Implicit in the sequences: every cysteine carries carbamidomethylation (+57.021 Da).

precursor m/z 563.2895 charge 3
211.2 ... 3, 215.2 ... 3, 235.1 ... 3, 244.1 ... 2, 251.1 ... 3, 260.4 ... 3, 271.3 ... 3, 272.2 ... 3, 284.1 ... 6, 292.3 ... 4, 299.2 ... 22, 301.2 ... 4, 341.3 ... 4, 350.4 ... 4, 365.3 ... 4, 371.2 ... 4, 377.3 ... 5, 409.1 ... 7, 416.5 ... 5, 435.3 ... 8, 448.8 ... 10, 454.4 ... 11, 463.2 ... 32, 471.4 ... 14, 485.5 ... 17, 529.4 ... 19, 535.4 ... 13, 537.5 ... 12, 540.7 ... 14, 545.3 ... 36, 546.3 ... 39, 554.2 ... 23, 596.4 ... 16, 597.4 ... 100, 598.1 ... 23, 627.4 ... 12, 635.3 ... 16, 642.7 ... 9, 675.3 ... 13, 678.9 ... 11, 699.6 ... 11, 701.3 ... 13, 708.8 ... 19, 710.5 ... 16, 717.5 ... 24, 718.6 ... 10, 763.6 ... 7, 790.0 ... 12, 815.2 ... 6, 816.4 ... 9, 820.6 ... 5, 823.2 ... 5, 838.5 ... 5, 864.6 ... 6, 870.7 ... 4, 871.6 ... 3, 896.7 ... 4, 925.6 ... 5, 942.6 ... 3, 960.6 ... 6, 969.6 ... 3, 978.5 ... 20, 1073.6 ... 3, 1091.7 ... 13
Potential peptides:
- GDVYQSLSQLPESVR[Label:13C(6)15N(4)], 0.99
Mods: a heavy SILAC label on R15
Monoisotopic mass: 1686.8452 Da
Share of listed intensity explained: 53%
Bonds covered: 9 of 14
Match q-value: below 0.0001
Protein match: FeS assembly protein SufD (sufD, A0A0H3KFA1)
Organism: Staphylococcus aureus
Measured neutral mass: 1686.847 Da
Residues the ladder does not order: D2-V3, Q5-L7, P11-E12, V14-R15
Peak labels: y2 = 284.1; y3 = 371.2; y5 = 597.4; y5++ = 299.2; y6 = 710.5; y7 = 838.5; y8 = 925.6; y8++ = 463.2; y11++ = 627.4; y12++ = 708.8; y14++ = 816.4; b4 = 435.3; b7 = 763.6; b9 = 978.5; b10 = 1091.7; b10++ = 546.3; y8-H2O++ = 454.4; b5-H2O = 545.3; b9-H2O = 960.6; b10-H2O = 1073.6; b10-H2O++ = 537.5; a5 = 535.4

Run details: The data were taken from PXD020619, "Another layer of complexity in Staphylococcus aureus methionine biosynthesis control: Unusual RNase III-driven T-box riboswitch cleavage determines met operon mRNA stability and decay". Sample organism: Staphylococcus aureus subsp. aureus str. Newman. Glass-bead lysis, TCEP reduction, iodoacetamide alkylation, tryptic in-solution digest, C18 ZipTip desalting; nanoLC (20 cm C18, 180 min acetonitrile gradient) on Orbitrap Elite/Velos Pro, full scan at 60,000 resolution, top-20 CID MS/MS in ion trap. Sample details: strain: Newman; material: cells; medium: chemically defined medium without methionine; treatment: methionine addition after methionine deprivation; dose: 10 mM methionine. The proteins underwent trypsin digestion. The fragment scans are low resolution (about ±0.5 m/z).